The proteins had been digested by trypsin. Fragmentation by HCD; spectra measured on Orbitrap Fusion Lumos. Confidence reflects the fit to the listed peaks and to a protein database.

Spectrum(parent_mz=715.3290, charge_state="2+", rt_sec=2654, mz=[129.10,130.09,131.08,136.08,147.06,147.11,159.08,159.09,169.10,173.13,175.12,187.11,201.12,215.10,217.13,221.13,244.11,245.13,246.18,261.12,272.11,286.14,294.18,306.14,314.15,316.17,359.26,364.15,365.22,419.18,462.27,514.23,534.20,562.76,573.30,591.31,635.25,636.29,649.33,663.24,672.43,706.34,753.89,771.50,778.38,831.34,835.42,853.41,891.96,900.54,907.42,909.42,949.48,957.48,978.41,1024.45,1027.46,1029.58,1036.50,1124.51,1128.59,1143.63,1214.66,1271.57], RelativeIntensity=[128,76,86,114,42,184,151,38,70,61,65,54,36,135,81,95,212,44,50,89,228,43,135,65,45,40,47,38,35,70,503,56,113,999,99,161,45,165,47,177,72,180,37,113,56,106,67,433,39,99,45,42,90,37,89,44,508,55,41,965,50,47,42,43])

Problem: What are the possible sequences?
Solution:
  SAFPC(+71.04)FDEPAFK, probability 0.90

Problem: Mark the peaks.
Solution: 129.10 is y1-H2O, 130.09 is y1-NH3, 131.08 is a2, 147.11 is y1, 159.08 is b2, 169.10 is int PA, 217.13 is int FP-CO, 244.11 is int PC(+71.04)-CO, 245.13 is int FP, 272.11 is int PC(+71.04), 294.18 is y2, 306.14 is b3, 316.17 is int AFP, 365.22 is y3, 419.18 is int FPC(+71.04), 462.27 is y4, 514.23 is y8²⁺, 534.20 is int PC(+71.04)FD, 562.76 is y9²⁺, 573.30 is y5-H2O, 591.31 is y5, 636.29 is y10²⁺, 663.24 is int PC(+71.04)FDE, 706.34 is y6, 853.41 is y7, 1027.46 is y8, 1124.51 is y9, 1271.57 is y10

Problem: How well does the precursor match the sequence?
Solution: Taking 715.3265 as the calculated m/z, the error equals +3.5 ppm.